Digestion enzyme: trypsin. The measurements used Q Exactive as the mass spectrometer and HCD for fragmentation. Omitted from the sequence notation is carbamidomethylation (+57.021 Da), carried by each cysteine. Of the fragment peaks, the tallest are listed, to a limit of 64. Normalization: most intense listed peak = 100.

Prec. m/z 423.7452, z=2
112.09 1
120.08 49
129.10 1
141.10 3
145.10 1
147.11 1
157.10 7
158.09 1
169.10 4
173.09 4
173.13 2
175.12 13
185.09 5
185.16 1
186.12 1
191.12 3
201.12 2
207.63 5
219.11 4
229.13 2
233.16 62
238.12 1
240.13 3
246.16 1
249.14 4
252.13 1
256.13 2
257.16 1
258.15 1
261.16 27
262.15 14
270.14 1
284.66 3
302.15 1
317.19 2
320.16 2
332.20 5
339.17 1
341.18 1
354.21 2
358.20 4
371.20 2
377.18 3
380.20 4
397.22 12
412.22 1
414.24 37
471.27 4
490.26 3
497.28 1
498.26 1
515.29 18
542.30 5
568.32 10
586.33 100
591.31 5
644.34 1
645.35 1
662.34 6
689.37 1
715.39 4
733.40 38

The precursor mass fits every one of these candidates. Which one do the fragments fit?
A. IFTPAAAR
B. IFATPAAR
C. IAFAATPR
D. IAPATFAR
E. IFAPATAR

B.

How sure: 0.99
Marked peaks:
y6	586.33
a2	233.16
immonium F	120.08
y7	733.40
y4	414.24
b2	261.16
y5	515.29
y1	175.12
y4-NH3	397.22
y6-H2O	568.32
b3	332.20
y4 2+	207.63
int(FA)	219.11
y7-H2O	715.39
int(PA)	169.10
y5-H2O 2+	249.14
y7-H2O 2+	358.20
int(AT)	173.09
y6-H2O 2+	284.66
int(PA-CO)	141.10
int(PAA)	240.13
int(FA-CO)	191.12
y2-NH3	229.13
y3	317.19
int(FAT)	320.16
y2	246.16
y5-NH3	498.26
int(FAT-H2O)	302.15
y5 2+	258.15
int(AT-CO)	145.10
int(ATP)	270.14
y5-H2O	497.28
int(ATP-H2O)	252.13
immonium R-NH3	112.09
y1-NH3	158.09
int(ATPA)	341.18